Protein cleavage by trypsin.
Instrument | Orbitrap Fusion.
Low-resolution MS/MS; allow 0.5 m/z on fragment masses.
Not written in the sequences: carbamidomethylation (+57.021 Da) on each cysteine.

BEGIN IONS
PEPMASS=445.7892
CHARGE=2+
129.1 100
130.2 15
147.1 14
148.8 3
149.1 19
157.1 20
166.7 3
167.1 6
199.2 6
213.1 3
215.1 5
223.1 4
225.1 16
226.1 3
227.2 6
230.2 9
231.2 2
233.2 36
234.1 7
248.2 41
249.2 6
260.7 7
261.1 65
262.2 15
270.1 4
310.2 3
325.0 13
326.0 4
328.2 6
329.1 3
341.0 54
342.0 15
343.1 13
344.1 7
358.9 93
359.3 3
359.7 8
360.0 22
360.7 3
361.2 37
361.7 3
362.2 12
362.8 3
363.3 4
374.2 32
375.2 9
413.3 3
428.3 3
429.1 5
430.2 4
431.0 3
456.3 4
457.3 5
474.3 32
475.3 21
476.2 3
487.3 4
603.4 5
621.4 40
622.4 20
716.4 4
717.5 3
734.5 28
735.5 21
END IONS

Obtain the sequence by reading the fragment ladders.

Given a precursor m/z of 445.7892 and a charge of 2+, the neutral mass equals 889.564 Da.

y series, read from the C-terminus, beginning at water plus a proton (19.018):
y1 147.1: +128.1 = K/Q
y2 248.2: +101.1 = T
y3 361.2: +113.0 = L/I
y4 474.3: +113.1 = L/I
y5 621.4: +147.1 = F
y6 734.5: +113.1 = L/I
What is left from the last y ion to MH+: 156.1 = tentatively R, or G + V, order unknown

b series, N-terminal end first, starting from the mass of a proton (1.007):
b 157.1: +156.1 = tentatively R, or G + V, order unknown
b 270.1: +113.0 = L/I

Partial sequence: [gap 156.1]LFLLT(K/Q). Leu and Ile weigh the same, so both are written L.

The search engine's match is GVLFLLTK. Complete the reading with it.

Gap 156.1 -> GV (156.090)
Total: 889.564 Da calculated, 889.564 Da from the precursor.

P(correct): 99%
Peak annotations:
y1	147.1
y2	248.2
y3	361.2
y4	474.3
y5	621.4
y6	734.5
b2	157.1
b3	270.1
y2-H2O	230.2
y4-H2O	456.3
y4-NH3	457.3
y5-H2O	603.4
a2	129.1
y5 isotope	622.4